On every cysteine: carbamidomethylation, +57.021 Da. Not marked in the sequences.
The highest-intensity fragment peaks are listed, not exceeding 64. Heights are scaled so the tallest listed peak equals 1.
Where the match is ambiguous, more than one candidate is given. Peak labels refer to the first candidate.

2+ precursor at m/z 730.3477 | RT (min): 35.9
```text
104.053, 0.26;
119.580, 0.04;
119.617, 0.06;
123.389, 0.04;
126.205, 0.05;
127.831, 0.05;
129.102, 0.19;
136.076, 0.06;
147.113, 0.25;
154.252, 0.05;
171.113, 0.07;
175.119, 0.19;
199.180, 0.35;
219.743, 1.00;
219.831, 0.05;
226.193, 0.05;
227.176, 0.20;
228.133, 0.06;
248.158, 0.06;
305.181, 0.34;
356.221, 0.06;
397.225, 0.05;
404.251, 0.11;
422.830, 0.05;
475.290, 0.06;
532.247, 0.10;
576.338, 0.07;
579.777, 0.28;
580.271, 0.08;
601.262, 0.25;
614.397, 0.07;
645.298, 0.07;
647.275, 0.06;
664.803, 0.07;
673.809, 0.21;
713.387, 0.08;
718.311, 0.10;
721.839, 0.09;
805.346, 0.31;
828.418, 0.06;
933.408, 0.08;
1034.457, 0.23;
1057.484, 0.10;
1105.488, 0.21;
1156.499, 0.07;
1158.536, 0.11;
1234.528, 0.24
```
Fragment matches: {"147.11": "y1", "248.16": "y2", "305.18": "y3", "404.25": "y4", "475.29": "y5", "576.34": "y6", "713.39": "y7", "828.42": "y8", "1057.48": "y10", "1158.54": "y11", "579.78": "y11++", "645.30": "y12++", "673.81": "y13++", "171.11": "b2", "129.10": "y1-H2O", "664.80": "y13-H2O++", "721.84": "p-NH3++", "228.13": "internal-AVG", "104.05": "imm. M"}
Match: LGMTDNDHTAVGTK 99%
Theoretical neutral mass: 1458.6773 Da
Precursor error: +2.4 ppm
Matched intensity: 38%
Bonds covered: 12 of 13
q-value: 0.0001
Protein: GH01724p (p47, Q7K3Z3)
Location: 190-203
Neutral mass: 1458.681 Da
Residues the ladder does not order: D5-N6
Likely interfering peptide: LLEATQSADENNR, 2+, precursor 730.85. Ions: y1 175.12, b2 227.18, b3 356.22, y4 532.25, y5 647.28, y6 718.31, y7 805.35, y8 933.41, y9 1034.46, y10 1105.49, y11 1234.53

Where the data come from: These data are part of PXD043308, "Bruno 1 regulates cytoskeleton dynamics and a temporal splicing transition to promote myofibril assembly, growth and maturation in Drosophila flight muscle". The sample analysed here came from Drosophila melanogaster. The peptides come from proteins digested with trypsin. MS/MS on Q Exactive HF, fragmentation by HCD.